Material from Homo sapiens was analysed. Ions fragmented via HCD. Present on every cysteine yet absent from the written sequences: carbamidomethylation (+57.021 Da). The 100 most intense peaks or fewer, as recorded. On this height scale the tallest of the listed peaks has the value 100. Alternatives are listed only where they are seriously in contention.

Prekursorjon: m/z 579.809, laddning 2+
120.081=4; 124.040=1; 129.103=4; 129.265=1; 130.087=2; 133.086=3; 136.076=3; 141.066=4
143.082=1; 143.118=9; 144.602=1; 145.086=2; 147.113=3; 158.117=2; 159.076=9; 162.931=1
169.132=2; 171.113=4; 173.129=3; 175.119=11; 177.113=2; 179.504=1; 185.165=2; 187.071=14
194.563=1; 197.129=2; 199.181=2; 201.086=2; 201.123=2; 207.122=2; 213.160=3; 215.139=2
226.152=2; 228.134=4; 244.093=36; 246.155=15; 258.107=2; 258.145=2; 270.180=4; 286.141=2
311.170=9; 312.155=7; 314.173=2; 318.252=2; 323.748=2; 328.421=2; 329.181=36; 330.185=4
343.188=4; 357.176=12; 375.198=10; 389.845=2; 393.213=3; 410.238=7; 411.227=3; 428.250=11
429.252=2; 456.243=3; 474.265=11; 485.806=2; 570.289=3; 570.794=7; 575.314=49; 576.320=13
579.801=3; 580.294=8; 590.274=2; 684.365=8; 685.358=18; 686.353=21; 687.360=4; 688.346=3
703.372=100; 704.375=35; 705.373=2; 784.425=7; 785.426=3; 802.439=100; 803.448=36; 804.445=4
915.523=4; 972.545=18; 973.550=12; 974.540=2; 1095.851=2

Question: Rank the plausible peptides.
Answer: GEGLVQTVEAR
ID confidence: 99%
Not ruled out: -

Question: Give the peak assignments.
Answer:
143.12 internal GL-CO
159.08 a2
171.11 internal GL
173.13 internal TV-CO
175.12 y1
185.17 internal LV-CO
187.07 b2
201.09 internal EA
201.12 internal TV
213.16 internal LV
228.13 internal VQ
244.09 b3
246.16 y2
270.18 internal GLV
329.18 a4
330.19 a4 M+1
343.19 y6-H2O²⁺
357.18 b4
375.20 y3
393.21 y7-NH3²⁺
428.25 a5
429.25 a5 M+1
456.24 b5
474.27 y4
575.31 y5
576.32 y5 M+1
703.37 y6
704.38 y6 M+1
705.37 y6 M+2
784.43 b8
785.43 b8 M+1
802.44 y7
803.45 y7 M+1
804.45 y7 M+2
915.52 y8
972.55 y9
973.55 y9 M+1